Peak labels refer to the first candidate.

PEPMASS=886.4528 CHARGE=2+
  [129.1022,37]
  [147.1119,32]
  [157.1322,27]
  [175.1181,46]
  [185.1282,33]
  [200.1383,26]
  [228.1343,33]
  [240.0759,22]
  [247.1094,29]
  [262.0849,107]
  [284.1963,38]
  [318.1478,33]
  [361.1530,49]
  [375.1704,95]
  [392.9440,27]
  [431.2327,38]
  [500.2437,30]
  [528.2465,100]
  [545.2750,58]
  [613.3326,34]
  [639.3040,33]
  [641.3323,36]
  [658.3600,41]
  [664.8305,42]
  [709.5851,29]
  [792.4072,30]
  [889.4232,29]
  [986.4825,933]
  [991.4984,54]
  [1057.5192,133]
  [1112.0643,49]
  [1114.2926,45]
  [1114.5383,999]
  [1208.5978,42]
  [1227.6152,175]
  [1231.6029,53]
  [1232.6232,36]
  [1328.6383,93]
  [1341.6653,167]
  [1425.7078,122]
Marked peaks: 175.12: y1 | 889.42: y9 | 986.48: y10 | 1057.52: y11 | 1227.62: y13 | 1341.67: y14 | 185.13: b2 | 284.20: b3 | 431.23: b4 | 545.28: b5 | 658.36: b6 | 1114.54: b11 | 528.25: b5-NH3 | 641.33: b6-NH3 | 157.13: a2 | 200.14: internal-NI-CO | 228.13: internal-NI | 247.11: internal-VM[Oxidation] | 262.08: internal-M[Oxidation]N | 318.15: internal-AVM[Oxidation] | 361.15: internal-VM[Oxidation]N | 375.17: internal-M[Oxidation]NI
Call: LAVM[Oxidation]NIGAPAC[Carbamidomethyl]GANAAVR, 0.99
Mods: oxidation on M4 and carbamidomethylation on C11
Calculated monoisotopic mass: 1770.8869 Da
Share of listed intensity explained: 80%
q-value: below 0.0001
Precursor neutral mass: 1770.891 Da

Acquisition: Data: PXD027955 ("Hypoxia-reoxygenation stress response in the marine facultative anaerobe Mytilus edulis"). Source organism: Mytilus edulis. Sample details: material: digestive gland mitochondria; extract: phosphoprotein enrichment; treatment: hypoxia-reoxygenation (10 min anoxia, 15 min reoxygenation). The proteins underwent trypsin digestion. Instrument | Q Exactive.